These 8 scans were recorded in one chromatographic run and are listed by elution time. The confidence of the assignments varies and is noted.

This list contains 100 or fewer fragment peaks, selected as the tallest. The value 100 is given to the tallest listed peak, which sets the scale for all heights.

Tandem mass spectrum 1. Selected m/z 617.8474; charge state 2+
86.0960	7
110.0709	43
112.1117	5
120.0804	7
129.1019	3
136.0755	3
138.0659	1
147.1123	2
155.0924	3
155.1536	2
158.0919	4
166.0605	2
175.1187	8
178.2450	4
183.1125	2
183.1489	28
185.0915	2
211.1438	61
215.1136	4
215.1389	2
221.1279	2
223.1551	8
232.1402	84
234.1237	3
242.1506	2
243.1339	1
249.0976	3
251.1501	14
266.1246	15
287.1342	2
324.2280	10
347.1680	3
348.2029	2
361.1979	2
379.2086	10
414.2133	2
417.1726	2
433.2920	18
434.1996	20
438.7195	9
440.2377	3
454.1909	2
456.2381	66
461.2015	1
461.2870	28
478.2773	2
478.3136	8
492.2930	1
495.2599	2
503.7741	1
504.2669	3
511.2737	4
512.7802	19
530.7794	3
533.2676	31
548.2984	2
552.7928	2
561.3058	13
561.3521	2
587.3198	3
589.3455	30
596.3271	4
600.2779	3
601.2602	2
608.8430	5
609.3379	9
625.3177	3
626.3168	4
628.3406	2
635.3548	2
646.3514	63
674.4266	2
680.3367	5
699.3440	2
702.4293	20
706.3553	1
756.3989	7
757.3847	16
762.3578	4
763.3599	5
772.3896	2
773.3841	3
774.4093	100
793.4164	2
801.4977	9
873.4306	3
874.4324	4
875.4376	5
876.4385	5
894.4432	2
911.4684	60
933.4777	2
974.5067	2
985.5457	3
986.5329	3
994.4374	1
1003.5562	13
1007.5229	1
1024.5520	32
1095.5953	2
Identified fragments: 86.10 -> imm L/I; 110.07 -> imm H; 112.11 -> a1; 158.09 -> y1-NH3; 175.12 -> y1; 183.15 -> a2; 211.14 -> b2; 215.11 -> y2-NH3; 223.16 -> internal LH-CO; 232.14 -> y2; 242.15 -> internal QL; 251.15 -> internal LH; 266.12 -> internal HQ; 324.23 -> b3; 347.17 -> y3; 379.21 -> internal LHQ; 417.17 -> y4-NH3; 433.29 -> a4; 434.20 -> y4; 456.24 -> y8^2; 461.29 -> b4; 478.28 -> internal HQLV; 492.29 -> internal LHQL; 503.77 -> y9-H2O^2; 504.27 -> y9-NH3^2; 512.78 -> y9^2; 533.27 -> y5; 548.30 -> y10^2; 561.35 -> a5; 589.35 -> b5; 608.84 -> p-H2O^2; 609.34 -> p-NH3^2; 628.34 -> y6-H2O; 646.35 -> y6; 702.43 -> b6; 756.40 -> y7-H2O; 757.38 -> y7-NH3; 774.41 -> y7; 801.50 -> b7; 894.44 -> y8-NH3; 911.47 -> y8; 985.55 -> b9-H2O; 986.53 -> b9-NH3; 1003.56 -> b9; 1007.52 -> y9-NH3; 1024.55 -> y9; 1095.60 -> y10
What it could be:
  [Delta:H(2)C(2)]-LALHQLVSDGR	0.90
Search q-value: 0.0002
Measured neutral mass: 1233.680 Da

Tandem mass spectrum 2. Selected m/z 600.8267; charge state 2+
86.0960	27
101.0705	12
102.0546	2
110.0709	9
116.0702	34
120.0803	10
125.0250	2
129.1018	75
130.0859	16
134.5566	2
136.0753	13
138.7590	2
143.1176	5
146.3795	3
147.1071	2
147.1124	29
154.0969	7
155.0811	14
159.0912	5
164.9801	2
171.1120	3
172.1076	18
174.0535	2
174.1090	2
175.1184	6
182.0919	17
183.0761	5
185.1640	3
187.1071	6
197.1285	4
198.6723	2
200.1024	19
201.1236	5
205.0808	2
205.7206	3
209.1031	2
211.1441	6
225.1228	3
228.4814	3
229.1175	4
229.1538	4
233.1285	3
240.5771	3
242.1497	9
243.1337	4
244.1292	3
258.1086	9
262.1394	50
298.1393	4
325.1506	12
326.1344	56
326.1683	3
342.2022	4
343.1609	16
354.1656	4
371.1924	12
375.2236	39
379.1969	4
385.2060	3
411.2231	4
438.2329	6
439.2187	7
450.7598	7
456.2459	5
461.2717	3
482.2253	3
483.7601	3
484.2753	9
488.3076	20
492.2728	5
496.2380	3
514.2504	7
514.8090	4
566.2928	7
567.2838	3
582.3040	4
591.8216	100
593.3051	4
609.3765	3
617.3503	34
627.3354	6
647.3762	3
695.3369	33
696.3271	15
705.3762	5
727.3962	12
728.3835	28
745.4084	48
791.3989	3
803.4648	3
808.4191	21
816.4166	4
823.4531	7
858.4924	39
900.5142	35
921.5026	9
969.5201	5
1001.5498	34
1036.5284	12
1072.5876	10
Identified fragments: 86.10 -> imm L/I; 101.07 -> a1; 102.05 -> imm E; 129.10 -> y1-H2O; 130.09 -> y1-NH3; 147.11 -> y1; 172.11 -> a2; 182.09 -> b2-H2O; 183.08 -> b2-NH3; 200.10 -> b2; 201.12 -> internal LD-CO; 225.12 -> internal EI-H2O; 229.12 -> internal LD; 242.15 -> internal LQ; 243.13 -> internal EI; 244.13 -> y2-H2O; 258.11 -> internal QE; 262.14 -> y2; 325.15 -> b3-H2O; 326.13 -> b3-NH3; 342.20 -> internal ILD; 343.16 -> b3; 371.19 -> internal LQE; 375.22 -> y3; 385.21 -> internal E[Methyl]LQ; 438.23 -> b4-H2O; 439.22 -> b4-NH3; 456.25 -> b4; 484.28 -> internal LQEI; 488.31 -> y4; 492.27 -> y8-H2O^2; 514.25 -> internal E[Methyl]LQE; 566.29 -> b5-H2O; 591.82 -> p-H2O^2; 617.35 -> y5; 695.34 -> b6-H2O; 727.40 -> y6-H2O; 728.38 -> y6-NH3; 745.41 -> y6; 808.42 -> b7-H2O; 858.49 -> y7; 921.50 -> b8-H2O; 1001.55 -> y8; 1036.53 -> b9-H2O; 1072.59 -> y9
What it could be:
  QAE[Methyl]LQEILDK	0.90
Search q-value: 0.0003
Measured neutral mass: 1199.639 Da

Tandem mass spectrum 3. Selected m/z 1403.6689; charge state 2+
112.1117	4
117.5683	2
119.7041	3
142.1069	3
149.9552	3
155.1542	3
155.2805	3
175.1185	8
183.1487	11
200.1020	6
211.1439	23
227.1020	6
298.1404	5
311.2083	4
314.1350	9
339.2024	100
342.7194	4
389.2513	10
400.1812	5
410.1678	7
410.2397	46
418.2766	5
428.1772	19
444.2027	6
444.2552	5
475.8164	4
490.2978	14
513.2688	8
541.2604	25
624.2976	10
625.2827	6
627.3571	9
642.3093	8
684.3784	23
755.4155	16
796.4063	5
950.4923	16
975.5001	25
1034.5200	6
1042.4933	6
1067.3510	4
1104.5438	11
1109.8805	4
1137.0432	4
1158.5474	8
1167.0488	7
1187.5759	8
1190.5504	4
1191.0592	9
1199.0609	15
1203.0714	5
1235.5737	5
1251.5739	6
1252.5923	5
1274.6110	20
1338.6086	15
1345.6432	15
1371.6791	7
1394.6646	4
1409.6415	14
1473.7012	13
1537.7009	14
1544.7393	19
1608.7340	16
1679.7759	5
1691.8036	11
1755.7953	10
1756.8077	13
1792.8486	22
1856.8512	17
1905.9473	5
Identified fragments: 112.11 -> a1; 175.12 -> y1; 183.15 -> a2; 200.10 -> internal AQ; 211.14 -> b2; 227.10 -> internal PE; 298.14 -> internal APE; 311.21 -> a3; 314.14 -> internal PES; 339.20 -> b3; 389.25 -> y3; 410.24 -> b4; 428.18 -> internal PESN; 490.30 -> y4; 541.26 -> internal PESNI; 627.36 -> y5; 642.31 -> internal PESNIT; 684.38 -> y6; 755.42 -> y7; 950.49 -> b9; 975.50 -> y9; 1034.52 -> b10-NH3; 1042.49 -> y19^2; 1104.54 -> y10; 1187.58 -> y11-CH4SO; 1190.55 -> y22-NH3^2; 1191.06 -> y22-NH3^2 isotope; 1199.06 -> y22^2; 1251.57 -> y11; 1274.61 -> y12-CH4SO; 1338.61 -> y12; 1345.64 -> y13-CH4SO; 1371.68 -> p-CH4SO^2; 1394.66 -> p-H2O^2; 1409.64 -> y13; 1473.70 -> y14-CH4SO; 1537.70 -> y14; 1544.74 -> y15-CH4SO; 1608.73 -> y15; 1691.80 -> y16-CH4SO; 1755.80 -> y16; 1756.81 -> y16 isotope; 1792.85 -> y17-CH4SO; 1856.85 -> y17; 1905.95 -> y18-CH4SO
What it could be:
  [Delta:H(2)C(2)]-IAQAPESNITFAQASM[Oxidation]EGYAGHTLTR	0.90
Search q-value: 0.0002
Measured neutral mass: 2805.323 Da

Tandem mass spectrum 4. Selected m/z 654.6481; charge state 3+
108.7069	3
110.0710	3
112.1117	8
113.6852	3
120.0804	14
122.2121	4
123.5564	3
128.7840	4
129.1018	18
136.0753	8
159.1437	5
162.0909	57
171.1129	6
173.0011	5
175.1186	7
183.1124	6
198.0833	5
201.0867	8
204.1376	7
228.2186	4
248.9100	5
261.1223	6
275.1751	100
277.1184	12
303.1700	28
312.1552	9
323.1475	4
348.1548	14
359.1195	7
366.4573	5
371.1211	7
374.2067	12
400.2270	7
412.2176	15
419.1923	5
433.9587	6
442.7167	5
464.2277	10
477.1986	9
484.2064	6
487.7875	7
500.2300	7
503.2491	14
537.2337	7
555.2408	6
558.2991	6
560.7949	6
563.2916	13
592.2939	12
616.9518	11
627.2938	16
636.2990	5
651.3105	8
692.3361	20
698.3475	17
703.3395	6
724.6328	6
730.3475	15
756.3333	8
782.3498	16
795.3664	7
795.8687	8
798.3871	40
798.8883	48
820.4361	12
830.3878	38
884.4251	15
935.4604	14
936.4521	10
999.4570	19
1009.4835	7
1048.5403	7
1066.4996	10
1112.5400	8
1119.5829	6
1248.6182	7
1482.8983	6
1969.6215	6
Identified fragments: 112.11 -> a1; 120.08 -> imm F; 136.08 -> imm Y; 175.12 -> y1; 275.18 -> a2; 303.17 -> b2; 348.15 -> internal AEF; 374.21 -> b3; 400.23 -> y4-CH4SO; 442.72 -> y7^2; 464.23 -> y4; 477.20 -> internal AEFE; 500.23 -> y8^2; 503.25 -> b4; 563.29 -> y5-CH4SO; 592.29 -> y10^2; 627.29 -> y5; 692.34 -> y6-CH4SO; 698.35 -> y12-CH4SO^2; 730.35 -> y12^2; 756.33 -> y6; 798.39 -> y14-CH4SO^2; 798.89 -> y14-CH4SO^2 isotope; 830.39 -> y14^2; 884.43 -> y7; 935.46 -> y8-CH4SO; 999.46 -> y8; 1048.54 -> y9-CH4SO; 1112.54 -> y9; 1119.58 -> y10-CH4SO; 1248.62 -> y11-CH4SO
What it could be:
  [Delta:H(2)C(2)]-IYAEFEALDKEYAAM[Oxidation]R	0.85
  other	0.15
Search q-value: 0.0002
Measured neutral mass: 1960.922 Da

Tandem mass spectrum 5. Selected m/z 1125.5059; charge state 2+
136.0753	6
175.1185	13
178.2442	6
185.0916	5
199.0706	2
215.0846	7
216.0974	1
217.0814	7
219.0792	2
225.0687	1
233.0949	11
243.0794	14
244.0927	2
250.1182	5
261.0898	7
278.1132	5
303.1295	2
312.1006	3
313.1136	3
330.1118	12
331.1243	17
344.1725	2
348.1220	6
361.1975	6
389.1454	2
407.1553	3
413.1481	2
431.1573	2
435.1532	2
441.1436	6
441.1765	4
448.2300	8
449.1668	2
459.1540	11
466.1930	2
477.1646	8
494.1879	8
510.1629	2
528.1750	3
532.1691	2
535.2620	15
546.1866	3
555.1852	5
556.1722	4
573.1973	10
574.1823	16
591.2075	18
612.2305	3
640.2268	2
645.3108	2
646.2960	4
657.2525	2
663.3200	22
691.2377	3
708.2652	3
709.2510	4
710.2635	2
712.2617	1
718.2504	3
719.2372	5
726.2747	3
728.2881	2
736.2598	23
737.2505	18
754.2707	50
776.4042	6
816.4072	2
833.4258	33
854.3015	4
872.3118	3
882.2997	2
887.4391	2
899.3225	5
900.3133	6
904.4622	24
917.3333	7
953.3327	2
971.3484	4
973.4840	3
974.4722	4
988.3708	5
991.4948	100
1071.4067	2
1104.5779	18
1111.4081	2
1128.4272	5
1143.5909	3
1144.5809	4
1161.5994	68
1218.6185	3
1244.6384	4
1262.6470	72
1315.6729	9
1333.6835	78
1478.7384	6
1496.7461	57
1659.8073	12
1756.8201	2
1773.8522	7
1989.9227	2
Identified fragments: 136.08 -> imm Y; 175.12 -> y1; 199.07 -> internal SE-H2O; 216.10 -> internal QS; 217.08 -> internal SE; 219.08 -> internal MS; 233.09 -> a2; 243.08 -> b2-H2O; 244.09 -> internal EN; 250.12 -> internal NY-CO; 261.09 -> b2; 278.11 -> internal NY; 303.13 -> internal QSS; 313.11 -> internal SEN-H2O; 330.11 -> b3-H2O; 331.12 -> internal SEN; 344.17 -> y2-NH3; 348.12 -> b3; 361.20 -> y2; 389.15 -> internal ENY-H2O; 407.16 -> internal ENY; 441.18 -> internal NYY; 448.23 -> y3; 449.17 -> a4; 459.15 -> b4-H2O; 477.16 -> b4; 494.19 -> internal SENY; 535.26 -> y4; 573.20 -> b5-H2O; 574.18 -> b5-NH3; 591.21 -> b5; 645.31 -> y5-H2O; 646.30 -> y5-NH3; 663.32 -> y5; 726.27 -> a6; 736.26 -> b6-H2O; 737.25 -> b6-NH3; 754.27 -> b6; 776.40 -> y6; 833.43 -> y7; 899.32 -> b7-H2O; 900.31 -> b7-NH3; 904.46 -> y8; 917.33 -> b7; 971.35 -> b8-NH3; 973.48 -> y9-H2O; 974.47 -> y9-NH3; 988.37 -> b8; 991.49 -> y9; 1071.41 -> b9-H2O; 1104.58 -> y10; 1128.43 -> b10-H2O; 1143.59 -> y11-H2O; 1144.58 -> y11-NH3; 1161.60 -> y11; 1244.64 -> y12-H2O; 1262.65 -> y12; 1315.67 -> y13-H2O; 1333.68 -> y13; 1478.74 -> y14-H2O; 1496.75 -> y14; 1659.81 -> y15; 1756.82 -> y16-NH3; 1773.85 -> y16; 1989.92 -> y18
What it could be:
  [Acetyl]-SMSENYYATGLSAGIQSSWR	0.40
  [Acetyl]-SMSENYYATGISAGIQSSWR	0.40
  other	0.20
Measured neutral mass: 2248.997 Da

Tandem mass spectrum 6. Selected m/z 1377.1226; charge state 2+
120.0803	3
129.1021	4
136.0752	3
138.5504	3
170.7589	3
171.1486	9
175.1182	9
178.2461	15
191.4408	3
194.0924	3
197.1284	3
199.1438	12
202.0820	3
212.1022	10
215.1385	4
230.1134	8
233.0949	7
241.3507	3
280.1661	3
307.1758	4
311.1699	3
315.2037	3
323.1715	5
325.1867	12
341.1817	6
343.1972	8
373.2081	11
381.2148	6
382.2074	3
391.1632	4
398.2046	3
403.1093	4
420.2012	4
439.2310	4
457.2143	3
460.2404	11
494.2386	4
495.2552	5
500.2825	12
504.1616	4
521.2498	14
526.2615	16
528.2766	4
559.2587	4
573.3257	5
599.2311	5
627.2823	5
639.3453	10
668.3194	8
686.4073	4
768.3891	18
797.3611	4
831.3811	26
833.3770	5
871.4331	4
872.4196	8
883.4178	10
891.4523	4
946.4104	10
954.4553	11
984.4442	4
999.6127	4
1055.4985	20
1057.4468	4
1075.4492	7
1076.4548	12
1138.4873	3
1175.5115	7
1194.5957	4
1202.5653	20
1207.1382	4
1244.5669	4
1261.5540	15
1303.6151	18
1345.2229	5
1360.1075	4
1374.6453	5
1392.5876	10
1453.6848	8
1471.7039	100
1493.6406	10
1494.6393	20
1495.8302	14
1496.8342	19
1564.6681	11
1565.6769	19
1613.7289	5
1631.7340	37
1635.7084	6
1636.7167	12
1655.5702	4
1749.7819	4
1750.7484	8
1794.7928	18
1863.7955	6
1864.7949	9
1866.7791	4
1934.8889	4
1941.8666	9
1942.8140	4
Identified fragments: 120.08 -> imm F; 136.08 -> imm Y; 175.12 -> y1; 212.10 -> b2-H2O; 230.11 -> b2; 315.20 -> a3; 325.19 -> b3-H2O; 343.20 -> b3; 391.16 -> internal ATMS; 420.20 -> y3; 457.21 -> b4-NH3; 521.25 -> y4; 668.32 -> y5; 831.38 -> y6; 871.43 -> b8-H2O; 872.42 -> b8-NH3; 946.41 -> y7; 1057.45 -> y8-H2O; 1075.45 -> y8; 1076.45 -> y8 isotope; 1261.55 -> y10; 1392.59 -> y11; 1493.64 -> y12; 1494.64 -> y12 isotope; 1564.67 -> y13; 1565.68 -> y13 isotope; 1635.71 -> y14; 1636.72 -> y14 isotope; 1863.80 -> y16; 1864.79 -> y16 isotope
What it could be:
  QTIMTSNLNNAATMSVEDYFTMNR selected as M+1	0.98
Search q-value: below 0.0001
Measured neutral mass: 2752.231 Da (M+1 peak)

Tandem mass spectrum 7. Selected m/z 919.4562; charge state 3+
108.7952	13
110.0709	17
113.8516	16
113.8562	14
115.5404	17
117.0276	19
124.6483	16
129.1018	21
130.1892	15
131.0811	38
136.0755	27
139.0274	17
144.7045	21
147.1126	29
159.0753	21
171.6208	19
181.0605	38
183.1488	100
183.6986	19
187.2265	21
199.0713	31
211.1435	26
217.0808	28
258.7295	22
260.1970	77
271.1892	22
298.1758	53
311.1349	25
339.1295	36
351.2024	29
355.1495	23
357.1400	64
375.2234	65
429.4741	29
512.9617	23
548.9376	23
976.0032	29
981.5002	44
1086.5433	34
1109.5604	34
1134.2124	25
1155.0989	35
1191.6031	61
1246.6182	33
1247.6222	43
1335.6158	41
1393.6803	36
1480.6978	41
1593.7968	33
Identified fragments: 110.07 -> imm H; 129.10 -> y1-H2O; 131.08 -> internal GT-CO; 136.08 -> imm Y; 147.11 -> y1; 159.08 -> internal GT; 183.15 -> internal PL-CO; 199.07 -> b2-H2O; 211.14 -> internal PL; 217.08 -> b2; 260.20 -> y2; 298.18 -> internal PLS; 357.14 -> b4-H2O; 375.22 -> y3; 981.50 -> y8; 1086.54 -> y19^2; 1109.56 -> y9; 1191.60 -> y21^2; 1246.62 -> y10; 1247.62 -> y10 isotope; 1393.68 -> y11; 1480.70 -> y12; 1593.80 -> y13
What it could be:
  ESGTPLSAYSGILSFHQSGW[Oxidation]FIDLK	0.70
  other	0.30
Measured neutral mass: 2755.347 Da

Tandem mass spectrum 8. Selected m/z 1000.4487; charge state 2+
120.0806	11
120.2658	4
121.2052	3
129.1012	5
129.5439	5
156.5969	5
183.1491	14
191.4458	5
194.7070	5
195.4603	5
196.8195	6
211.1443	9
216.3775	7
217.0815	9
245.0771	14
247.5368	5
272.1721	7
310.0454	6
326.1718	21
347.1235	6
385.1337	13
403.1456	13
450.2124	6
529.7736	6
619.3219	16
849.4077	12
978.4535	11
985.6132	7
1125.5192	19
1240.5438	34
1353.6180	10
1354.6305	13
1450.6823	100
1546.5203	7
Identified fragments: 120.08 -> imm F; 183.15 -> internal PL-CO; 211.14 -> internal PL; 217.08 -> a2; 245.08 -> b2; 272.17 -> y2; 326.17 -> internal PLD; 385.13 -> b4-H2O; 403.15 -> b4; 619.32 -> y5; 849.41 -> y7; 978.45 -> y8; 1125.52 -> y9; 1240.54 -> y10; 1353.62 -> y11; 1354.63 -> y11 isotope; 1450.68 -> y12
What it could be:
  DETGFPLDFETEGE[Methyl]FPR	0.85
  other	0.15
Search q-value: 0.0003
Measured neutral mass: 1998.883 Da

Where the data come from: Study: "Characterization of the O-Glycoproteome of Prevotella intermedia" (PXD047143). This one is from Prevotella intermedia ATCC 25611 = DSM 20706. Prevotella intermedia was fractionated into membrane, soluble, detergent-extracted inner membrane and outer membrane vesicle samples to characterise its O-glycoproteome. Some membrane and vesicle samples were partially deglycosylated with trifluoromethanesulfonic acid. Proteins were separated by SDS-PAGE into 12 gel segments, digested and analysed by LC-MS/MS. Digestion was done with trypsin. MS/MS acquired on Orbitrap Fusion Lumos.